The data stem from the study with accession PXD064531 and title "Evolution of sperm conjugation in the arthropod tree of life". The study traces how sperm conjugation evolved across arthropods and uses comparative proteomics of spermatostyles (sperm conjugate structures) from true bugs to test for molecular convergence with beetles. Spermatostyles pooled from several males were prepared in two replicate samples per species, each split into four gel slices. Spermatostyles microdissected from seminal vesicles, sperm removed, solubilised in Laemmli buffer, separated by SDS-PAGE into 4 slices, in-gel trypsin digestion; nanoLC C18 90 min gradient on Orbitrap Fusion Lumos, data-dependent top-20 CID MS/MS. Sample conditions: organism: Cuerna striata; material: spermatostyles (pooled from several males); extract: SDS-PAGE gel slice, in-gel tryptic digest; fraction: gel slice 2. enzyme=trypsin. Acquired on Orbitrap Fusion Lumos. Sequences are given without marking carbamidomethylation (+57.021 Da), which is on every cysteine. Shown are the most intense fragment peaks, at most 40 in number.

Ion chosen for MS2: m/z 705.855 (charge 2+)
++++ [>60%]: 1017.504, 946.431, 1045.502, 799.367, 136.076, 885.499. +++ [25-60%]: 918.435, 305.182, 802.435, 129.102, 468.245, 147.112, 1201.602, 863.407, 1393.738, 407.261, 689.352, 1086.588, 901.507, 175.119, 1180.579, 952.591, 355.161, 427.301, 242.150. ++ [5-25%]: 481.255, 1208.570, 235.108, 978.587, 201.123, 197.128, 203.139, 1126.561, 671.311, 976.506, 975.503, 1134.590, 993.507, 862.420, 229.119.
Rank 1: DRVNEGQFVYAL
Reliability: fairly confident, 85%
Calculated monoisotopic mass: 1409.6939 Da
Bonds covered: 5 of 11
Order taken from the database: D1-G6, A11-L12
Annotated peaks: 203.139 y2, 671.311 b6, 799.367 b7, 946.431 b8, 1045.502 b9, 1208.570 b10, 918.435 a8, 1017.504 a9, 1180.579 a10, 136.076 Y immonium